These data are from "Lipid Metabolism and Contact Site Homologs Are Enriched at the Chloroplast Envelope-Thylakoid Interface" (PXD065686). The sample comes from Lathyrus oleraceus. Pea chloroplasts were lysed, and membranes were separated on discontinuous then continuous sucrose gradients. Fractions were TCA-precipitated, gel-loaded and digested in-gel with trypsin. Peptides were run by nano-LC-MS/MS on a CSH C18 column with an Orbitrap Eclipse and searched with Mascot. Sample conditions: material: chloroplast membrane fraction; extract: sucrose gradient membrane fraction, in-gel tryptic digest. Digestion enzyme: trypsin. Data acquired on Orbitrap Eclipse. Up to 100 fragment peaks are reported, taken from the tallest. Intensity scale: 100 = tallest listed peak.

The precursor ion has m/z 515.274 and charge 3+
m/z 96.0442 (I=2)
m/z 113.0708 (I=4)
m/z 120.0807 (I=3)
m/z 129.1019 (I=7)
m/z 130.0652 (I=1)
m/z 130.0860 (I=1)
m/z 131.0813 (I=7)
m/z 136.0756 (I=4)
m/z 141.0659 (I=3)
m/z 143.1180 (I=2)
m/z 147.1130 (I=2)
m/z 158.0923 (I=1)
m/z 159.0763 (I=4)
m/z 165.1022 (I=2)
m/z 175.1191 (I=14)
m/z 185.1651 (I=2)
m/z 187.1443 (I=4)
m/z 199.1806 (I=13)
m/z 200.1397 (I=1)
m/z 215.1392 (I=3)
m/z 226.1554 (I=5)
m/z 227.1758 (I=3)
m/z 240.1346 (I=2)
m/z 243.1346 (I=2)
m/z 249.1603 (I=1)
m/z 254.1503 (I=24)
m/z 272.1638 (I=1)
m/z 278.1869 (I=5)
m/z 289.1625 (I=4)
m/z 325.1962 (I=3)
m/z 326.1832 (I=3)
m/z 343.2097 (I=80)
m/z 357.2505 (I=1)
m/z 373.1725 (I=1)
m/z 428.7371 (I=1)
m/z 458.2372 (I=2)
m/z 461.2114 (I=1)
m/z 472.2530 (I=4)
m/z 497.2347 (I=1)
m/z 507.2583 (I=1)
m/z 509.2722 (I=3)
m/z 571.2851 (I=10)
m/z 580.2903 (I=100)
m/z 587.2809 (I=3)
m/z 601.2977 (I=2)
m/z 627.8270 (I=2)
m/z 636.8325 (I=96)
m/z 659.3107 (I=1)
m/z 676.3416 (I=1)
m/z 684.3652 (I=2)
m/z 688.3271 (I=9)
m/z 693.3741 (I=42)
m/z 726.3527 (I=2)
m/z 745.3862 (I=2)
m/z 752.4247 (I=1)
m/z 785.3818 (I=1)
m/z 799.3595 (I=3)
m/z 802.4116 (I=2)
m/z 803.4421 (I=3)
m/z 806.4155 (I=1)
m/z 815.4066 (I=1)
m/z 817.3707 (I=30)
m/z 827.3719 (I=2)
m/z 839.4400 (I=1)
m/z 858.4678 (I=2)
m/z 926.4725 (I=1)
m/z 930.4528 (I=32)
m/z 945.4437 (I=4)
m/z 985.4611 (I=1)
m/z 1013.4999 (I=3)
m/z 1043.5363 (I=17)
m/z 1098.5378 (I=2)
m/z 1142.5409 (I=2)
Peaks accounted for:
- 131.08: a(2)
- 141.07: b(2)-H2O
- 158.09: y(1)-NH3
- 159.08: b(2)
- 175.12: y(1)
- 187.14: int(TL-CO)
- 199.18: int(LI-CO)
- 215.14: int(TL)
- 227.18: int(LI)
- 243.13: int(IE)
- 254.15: b(3)-H2O
- 272.16: b(3)
- 326.18: y(3)-NH3
- 343.21: y(3)
- 428.74: y(7)^2
- 458.24: y(4)
- 472.25: y(8)^2
- 507.26: y(9)-NH3^2
- 509.27: precursor-H2O^3
- 571.29: y(10)-H2O^2
- 580.29: y(10)^2
- 587.28: y(5)
- 627.83: y(11)-H2O^2
- 636.83: y(11)^2
- 676.34: b(13)-H2O^2
- 684.37: y(12)-H2O^2
- 693.37: y(12)^2
- 726.35: y(6)-NH3
- 839.44: y(7)-NH3
- 926.47: y(8)-NH3
- 1013.50: y(9)-NH3
- 1142.54: y(10)-NH3
Match: GTLIESSLREDPAR 99%
Modified residues: none
Elemental formula: C64H110N20O24
Share of listed intensity explained: 72%
Protein match: PsbP domain-containing protein 7 (KIW84_064069, A0A9D4WB77)
Protein's organism: Pisum sativum
Measured neutral mass: 1542.800 Da